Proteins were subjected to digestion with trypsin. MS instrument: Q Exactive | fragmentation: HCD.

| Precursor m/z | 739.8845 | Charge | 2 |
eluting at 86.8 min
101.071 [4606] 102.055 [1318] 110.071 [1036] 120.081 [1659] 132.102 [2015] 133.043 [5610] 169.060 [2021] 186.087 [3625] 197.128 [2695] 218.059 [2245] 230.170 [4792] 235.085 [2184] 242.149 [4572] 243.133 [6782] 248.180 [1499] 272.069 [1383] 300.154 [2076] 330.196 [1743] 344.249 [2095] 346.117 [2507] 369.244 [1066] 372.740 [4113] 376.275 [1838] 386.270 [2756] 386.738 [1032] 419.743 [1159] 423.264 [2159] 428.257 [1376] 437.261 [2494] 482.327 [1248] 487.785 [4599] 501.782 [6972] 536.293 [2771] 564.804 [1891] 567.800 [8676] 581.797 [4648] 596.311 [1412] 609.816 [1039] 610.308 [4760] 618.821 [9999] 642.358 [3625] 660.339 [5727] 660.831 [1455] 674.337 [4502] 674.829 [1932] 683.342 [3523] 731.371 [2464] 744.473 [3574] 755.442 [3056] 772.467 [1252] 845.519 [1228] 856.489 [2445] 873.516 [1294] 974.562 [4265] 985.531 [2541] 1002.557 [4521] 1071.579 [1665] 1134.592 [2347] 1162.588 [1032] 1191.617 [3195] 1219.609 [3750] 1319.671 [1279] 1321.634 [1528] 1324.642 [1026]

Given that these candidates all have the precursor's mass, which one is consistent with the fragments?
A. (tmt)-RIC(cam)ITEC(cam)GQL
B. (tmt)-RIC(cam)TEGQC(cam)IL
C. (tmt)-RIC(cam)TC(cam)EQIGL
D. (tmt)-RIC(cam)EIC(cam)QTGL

Answer: A

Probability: 99%
Assigned peaks:
* 101.071 = imm Q
* 102.055 = imm E
* 132.102 = y1
* 133.043 = imm C(cam)
* 230.170 = intact tag
* 242.149 = y2-18
* 243.133 = y2-17
* 300.154 = y3-17
* 346.117 = int(C(cam)GQ)
* 386.270 = b1
* 428.257 = b5-18^2
* 437.261 = b5^2
* 482.327 = b2-17
* 501.782 = b6^2
* 581.797 = b7^2
* 610.308 = b8^2
* 642.358 = b3-17
* 674.337 = b9^2
* 731.371 = parent-17^2
* 744.473 = a4
* 755.442 = b4-17
* 772.467 = b4
* 845.519 = a5
* 856.489 = b5-17
* 873.516 = b5
* 974.562 = a6
* 985.531 = b6-17
* 1002.557 = b6
* 1134.592 = a7
* 1162.588 = b7
* 1191.617 = a8
* 1219.609 = b8